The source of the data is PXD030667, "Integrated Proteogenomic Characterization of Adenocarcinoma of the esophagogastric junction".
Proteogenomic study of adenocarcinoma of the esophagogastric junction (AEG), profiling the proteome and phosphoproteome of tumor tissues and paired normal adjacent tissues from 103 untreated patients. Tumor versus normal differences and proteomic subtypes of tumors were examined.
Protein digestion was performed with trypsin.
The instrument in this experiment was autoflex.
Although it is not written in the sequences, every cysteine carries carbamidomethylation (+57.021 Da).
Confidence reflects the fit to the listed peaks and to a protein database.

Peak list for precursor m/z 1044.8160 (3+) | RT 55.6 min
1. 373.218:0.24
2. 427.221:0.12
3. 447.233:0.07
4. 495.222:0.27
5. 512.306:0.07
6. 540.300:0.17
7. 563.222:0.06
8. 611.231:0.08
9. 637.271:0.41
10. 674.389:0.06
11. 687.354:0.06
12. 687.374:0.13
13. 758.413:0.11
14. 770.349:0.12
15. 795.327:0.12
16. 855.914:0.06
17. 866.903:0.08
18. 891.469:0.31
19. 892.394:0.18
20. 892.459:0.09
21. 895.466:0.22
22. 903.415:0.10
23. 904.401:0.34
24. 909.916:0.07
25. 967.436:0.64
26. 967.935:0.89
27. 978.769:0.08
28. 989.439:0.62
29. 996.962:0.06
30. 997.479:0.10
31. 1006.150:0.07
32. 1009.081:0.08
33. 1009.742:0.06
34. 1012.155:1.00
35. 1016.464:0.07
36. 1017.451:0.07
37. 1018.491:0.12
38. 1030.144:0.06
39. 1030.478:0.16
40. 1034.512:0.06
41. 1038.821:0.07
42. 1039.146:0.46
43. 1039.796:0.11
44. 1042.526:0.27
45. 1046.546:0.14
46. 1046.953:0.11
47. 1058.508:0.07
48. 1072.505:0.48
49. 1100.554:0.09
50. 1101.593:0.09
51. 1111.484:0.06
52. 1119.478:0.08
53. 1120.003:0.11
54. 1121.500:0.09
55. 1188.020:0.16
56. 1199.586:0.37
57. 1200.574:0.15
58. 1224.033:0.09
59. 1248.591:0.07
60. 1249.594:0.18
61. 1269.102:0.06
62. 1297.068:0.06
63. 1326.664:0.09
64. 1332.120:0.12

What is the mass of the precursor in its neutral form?
3131.426 Da, the result of (m/z minus 1.00728) times 3.

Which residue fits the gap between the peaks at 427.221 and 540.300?
The peaks are 113.079 apart, matching leucine or isoleucine (L/I) with residue mass 113.084.

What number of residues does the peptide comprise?
Its length is 29 residues.

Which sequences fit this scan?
{"TPLDLFAHFGPEPGDHSDPLPPSAPS(+79.97)PTR": 0.95}

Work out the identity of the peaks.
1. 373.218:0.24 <y3+>
2. 427.221:0.12 <b4+>
3. 447.233:0.07 <none>
4. 495.222:0.27 <y9++>
5. 512.306:0.07 <a5+>
6. 540.300:0.17 <b5+>
7. 563.222:0.06 <none>
8. 611.231:0.08 <none>
9. 637.271:0.41 <y5+>
10. 674.389:0.06 <none>
11. 687.354:0.06 <none>
12. 687.374:0.13 <b6+>
13. 758.413:0.11 <b7+>
14. 770.349:0.12 <none>
15. 795.327:0.12 <y7+>
16. 855.914:0.06 <none>
17. 866.903:0.08 <none>
18. 891.469:0.31 <y9-H3PO4+>
19. 892.394:0.18 <y8+>
20. 892.459:0.09 <none>
21. 895.466:0.22 <b8+>
22. 903.415:0.10 <none>
23. 904.401:0.34 <y17++>
24. 909.916:0.07 <b17++>
25. 967.436:0.64 <b18++>
26. 967.935:0.89 <b18++ M+1>
27. 978.769:0.08 <none>
28. 989.439:0.62 <y9+>
29. 996.962:0.06 <y20-H3PO4++>
30. 997.479:0.10 <none>
31. 1006.150:0.07 <none>
32. 1009.081:0.08 <none>
33. 1009.742:0.06 <none>
34. 1012.155:1.00 <precursor-H3PO4+++>
35. 1016.464:0.07 <none>
36. 1017.451:0.07 <y19++>
37. 1018.491:0.12 <none>
38. 1030.144:0.06 <none>
39. 1030.478:0.16 <none>
40. 1034.512:0.06 <none>
41. 1038.821:0.07 <precursor-H2O+++>
42. 1039.146:0.46 <precursor-NH3+++>
43. 1039.796:0.11 <none>
44. 1042.526:0.27 <b9+>
45. 1046.546:0.14 <none>
46. 1046.953:0.11 <none>
47. 1058.508:0.07 <none>
48. 1072.505:0.48 <b20++>
49. 1100.554:0.09 <none>
50. 1101.593:0.09 <y11-H3PO4+>
51. 1111.484:0.06 <none>
52. 1119.478:0.08 <y21++>
53. 1120.003:0.11 <none>
54. 1121.500:0.09 <none>
55. 1188.020:0.16 <y22++>
56. 1199.586:0.37 <y11+>
57. 1200.574:0.15 <none>
58. 1224.033:0.09 <none>
59. 1248.591:0.07 <b24++>
60. 1249.594:0.18 <none>
61. 1269.102:0.06 <none>
62. 1297.068:0.06 <y24++>
63. 1326.664:0.09 <none>
64. 1332.120:0.12 <none>

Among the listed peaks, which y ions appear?
y3, y5, y7, y8, y9, y11, y17, y19, y21, y22 and y24.

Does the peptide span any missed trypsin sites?
Zero missed sites.

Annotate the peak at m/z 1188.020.
Assignment for m/z 1188.020: y22++, i.e. the last 22 residues (HFGPEPGDHSDPLPPSAPSPTR), charge 2+.

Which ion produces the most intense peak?
Ion precursor-H3PO4+++ is the peak at m/z 1012.155: the whole peptide after loss of phosphoric acid.